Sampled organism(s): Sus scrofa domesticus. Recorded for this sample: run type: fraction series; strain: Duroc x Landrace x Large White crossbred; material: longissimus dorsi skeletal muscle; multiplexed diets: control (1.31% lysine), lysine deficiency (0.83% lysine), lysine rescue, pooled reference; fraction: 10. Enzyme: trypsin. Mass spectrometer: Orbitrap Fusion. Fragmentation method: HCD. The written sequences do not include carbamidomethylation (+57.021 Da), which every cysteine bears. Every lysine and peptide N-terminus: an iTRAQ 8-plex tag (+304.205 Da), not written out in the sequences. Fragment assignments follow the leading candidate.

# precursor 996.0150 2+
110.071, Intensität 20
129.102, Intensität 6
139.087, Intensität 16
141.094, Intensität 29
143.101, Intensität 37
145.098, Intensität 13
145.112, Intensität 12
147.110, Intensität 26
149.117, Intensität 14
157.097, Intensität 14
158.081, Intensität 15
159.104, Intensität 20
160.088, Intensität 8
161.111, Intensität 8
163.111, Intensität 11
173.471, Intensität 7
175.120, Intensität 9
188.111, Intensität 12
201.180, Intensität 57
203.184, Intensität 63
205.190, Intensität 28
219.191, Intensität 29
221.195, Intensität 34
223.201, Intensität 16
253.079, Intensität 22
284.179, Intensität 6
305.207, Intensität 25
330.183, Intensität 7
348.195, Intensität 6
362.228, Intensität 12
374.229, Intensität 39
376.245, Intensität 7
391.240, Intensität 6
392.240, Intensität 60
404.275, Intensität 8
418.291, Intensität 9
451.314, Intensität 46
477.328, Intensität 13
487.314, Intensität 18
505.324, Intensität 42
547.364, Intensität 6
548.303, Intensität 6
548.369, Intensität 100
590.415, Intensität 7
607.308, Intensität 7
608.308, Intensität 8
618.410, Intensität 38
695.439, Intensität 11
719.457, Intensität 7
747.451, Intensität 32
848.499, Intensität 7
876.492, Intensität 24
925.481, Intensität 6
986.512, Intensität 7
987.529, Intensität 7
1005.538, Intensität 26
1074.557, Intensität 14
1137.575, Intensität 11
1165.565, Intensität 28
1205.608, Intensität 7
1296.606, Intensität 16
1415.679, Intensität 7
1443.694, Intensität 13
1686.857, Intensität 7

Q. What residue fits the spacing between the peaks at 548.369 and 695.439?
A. Gap of 147.070 observed, consistent with residue mass 147.068 for phenylalanine (F).

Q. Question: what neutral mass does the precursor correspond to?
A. 1990.015 Da, i.e. (m/z − 1.00728) × 2.

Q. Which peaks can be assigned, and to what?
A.
451.314: y1 +K
548.369: y2 +P
695.439: y3 +F
986.512: y5 +CM
392.240: b1 +S
505.324: b2 +I
618.410: b3 +L
747.451: b4 +E
876.492: b5 +E
1005.538: b6 +E
1165.565: b7 +C
1296.606: b8 +M
487.314: b2-H2O
477.328: a2
590.415: a3
719.457: a4
848.499: a5
1137.575: a7

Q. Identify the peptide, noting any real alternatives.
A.
1) SILEEECMFPK	0.99

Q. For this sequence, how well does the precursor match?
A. Error in ppm: -10.6 (calculated m/z 996.0255).

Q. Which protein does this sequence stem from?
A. Myosin-2 (MYH2, Q9TV63), residues 535 to 545 (shared; other genes: 36).

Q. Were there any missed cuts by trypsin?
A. No missed cleavages.